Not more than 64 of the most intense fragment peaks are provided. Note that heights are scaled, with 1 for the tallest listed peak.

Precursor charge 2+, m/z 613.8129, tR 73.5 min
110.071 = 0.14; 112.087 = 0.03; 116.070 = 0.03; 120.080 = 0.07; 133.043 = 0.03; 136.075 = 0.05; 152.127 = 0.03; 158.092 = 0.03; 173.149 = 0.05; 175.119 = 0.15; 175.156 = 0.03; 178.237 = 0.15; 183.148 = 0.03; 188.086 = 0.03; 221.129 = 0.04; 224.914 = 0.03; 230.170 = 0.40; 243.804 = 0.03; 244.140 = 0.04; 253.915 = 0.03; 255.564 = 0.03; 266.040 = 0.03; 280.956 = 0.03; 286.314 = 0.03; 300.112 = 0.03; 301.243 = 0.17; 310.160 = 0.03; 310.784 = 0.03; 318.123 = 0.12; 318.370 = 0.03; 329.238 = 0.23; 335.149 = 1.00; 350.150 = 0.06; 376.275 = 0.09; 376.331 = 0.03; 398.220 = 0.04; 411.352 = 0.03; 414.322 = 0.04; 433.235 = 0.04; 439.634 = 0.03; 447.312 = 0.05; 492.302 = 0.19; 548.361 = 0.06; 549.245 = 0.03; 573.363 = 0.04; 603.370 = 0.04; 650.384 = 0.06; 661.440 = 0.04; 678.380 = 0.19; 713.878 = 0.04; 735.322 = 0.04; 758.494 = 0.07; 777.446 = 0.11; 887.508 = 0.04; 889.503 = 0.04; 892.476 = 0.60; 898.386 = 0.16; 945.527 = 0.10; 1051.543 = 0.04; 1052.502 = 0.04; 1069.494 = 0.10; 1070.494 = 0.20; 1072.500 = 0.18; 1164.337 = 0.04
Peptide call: [+229.1629]-VYWVDC[+57.0215]R
Estimated probability: 0.99
Chemical formula: C53[13C]4H84N13[15N]O14S
Calculated monoisotopic mass: 1225.6117 Da
Precursor error: -0.3 ppm
Cleavages seen: 6 of 6
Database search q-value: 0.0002
From protein: EGF-like domain-containing protein (LRP2, A0ABI8A380)
Location: 569-575
Protein's organism: Felis catus
Observed mass: 1225.611 Da
Order not shown by the fragments: none
Peak assignments: 112.087 [Imm-R-NH3], 133.043 [Imm-C(cam)], 136.075 [Imm-Y], 158.092 [y1-NH3], 175.119 [y1], 230.170 [tag ion], 301.243 [a1], 318.123 [y2-NH3], 329.238 [b1], 335.149 [y2], 350.150 [YW internal], 492.302 [b2], 549.245 [y4], 650.384 [a3], 678.380 [b3], 735.322 [y5], 777.446 [b4], 892.476 [b5], 898.386 [y6], 1052.502 [b6]

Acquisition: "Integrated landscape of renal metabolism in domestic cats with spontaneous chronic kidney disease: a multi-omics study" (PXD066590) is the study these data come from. The sample under study is from Felis catus. Sample conditions: material: kidney medulla. enzyme=trypsin. Measured on Orbitrap Fusion Lumos.